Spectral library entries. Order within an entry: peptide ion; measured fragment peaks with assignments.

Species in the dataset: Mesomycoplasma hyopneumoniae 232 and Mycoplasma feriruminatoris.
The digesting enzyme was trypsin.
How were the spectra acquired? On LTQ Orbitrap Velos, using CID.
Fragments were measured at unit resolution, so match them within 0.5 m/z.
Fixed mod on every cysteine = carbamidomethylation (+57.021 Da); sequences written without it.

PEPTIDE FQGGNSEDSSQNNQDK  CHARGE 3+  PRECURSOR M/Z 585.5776
[
276.15 26 b2+
351.46 21
373.33 20
390.26 21 y3+ or b4+
409.41 36
417.31 30 y7++
442.81 36
460.76 32 y8++
461.84 36 b9++
487.30 40
496.35 42 b10-H2O++
500.16 26
504.27 71 y4+
505.38 27
509.32 23 y9-H2O++
521.21 84
522.28 31
538.49 23
550.30 31
551.39 34
556.12 53
557.26 29
618.25 100 y5+
619.33 27 y5+ isotope
626.42 28 y11++ or b12++
704.65 21
705.42 41
713.69 32
714.47 22
720.36 24 b7+
722.42 42
729.35 27 y6-NH3+
731.65 55
738.60 21
740.45 39 y14++
746.33 51 y6+
747.43 36
833.43 22 y7+
835.32 38 b8+
836.35 21 b8+ isotope
]
Certainty: confident, 99%

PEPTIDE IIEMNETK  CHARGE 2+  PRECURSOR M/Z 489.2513
[
185.13 5
199.16 21 a2+
200.27 2
213.06 3
227.17 18 b2+
228.23 1
248.21 2 y2+
356.24 3 b3+
374.19 1
382.87 3
388.88 1
399.28 3
432.67 2
462.76 1
464.20 2
578.32 8
579.38 2
622.35 13 y5+
623.38 2 y5+ isotope
690.49 1
730.43 1 b6+
733.41 3 y6-H2O+
751.38 100 y6+
752.39 24 y6+ isotope
764.37 22
765.36 8
776.36 4
777.37 1
864.46 8 y7+
865.53 2 y7+ isotope
]
Certainty: confident, 98%

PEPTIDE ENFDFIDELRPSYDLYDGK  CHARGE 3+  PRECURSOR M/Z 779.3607
[
373.10 4 b3-H2O+
442.11 5
488.11 24 b4-H2O+
489.10 4
514.27 12
515.35 3
529.20 8 y9++
595.33 4 y5+
607.37 29 y10++
627.24 9
631.25 4 b10-H2O++
635.17 23 b5-H2O+
636.28 7
657.56 6
663.95 22 y11++
673.08 3
702.33 4
719.43 6 y12-H2O++
728.42 21 y12++
736.36 4
741.43 4
748.19 11 b6-H2O+
749.29 4
786.03 14 y13++
842.63 100 y14++
843.49 9
916.17 61 y15++
916.99 6
932.42 4
973.65 55 y16++
974.54 6
976.52 5
1045.51 4
1047.26 38 y17++
1048.07 4
1057.43 31 y9+
1058.47 13 y9+ isotope
1089.61 4
1149.05 4
1261.64 4 b10-H2O+
]
Certainty: confident, 99%

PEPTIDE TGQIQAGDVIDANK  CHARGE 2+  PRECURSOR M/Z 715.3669
[
287.14 22 b3+
332.18 7 y3+
353.24 5
372.29 7 a4+
400.24 15 b4+
447.21 27 y4+
448.24 7 y4+ isotope
469.22 4
510.32 6 b5-H2O+
511.27 8 b5-NH3+
528.26 11 b5+
560.32 18 y5+
561.35 6 y5+ isotope
564.36 7
572.56 5 y11++
581.38 10 b6-H2O+
582.35 13 b6-NH3+
599.33 18 b6+
627.63 25
636.49 5 y12++
656.34 4 b7+
659.45 12 y6+
660.40 4 y6+ isotope
774.41 12 y7+
831.43 100 y8+
832.47 36 y8+ isotope
870.39 8 b9+
902.44 97 y9+
903.43 34 y9+ isotope
983.51 15 b10+
984.58 7 b10+ isotope
1012.50 8 y10-H2O+
1013.47 31 y10-NH3+
1014.46 15 y10-NH3+ isotope
1030.50 53 y10+
1031.47 24 y10+ isotope
1098.49 7 b11+
1143.62 32 y11+
1144.56 17 y11+ isotope
1169.58 4 b12+
]
Certainty: confident, 99%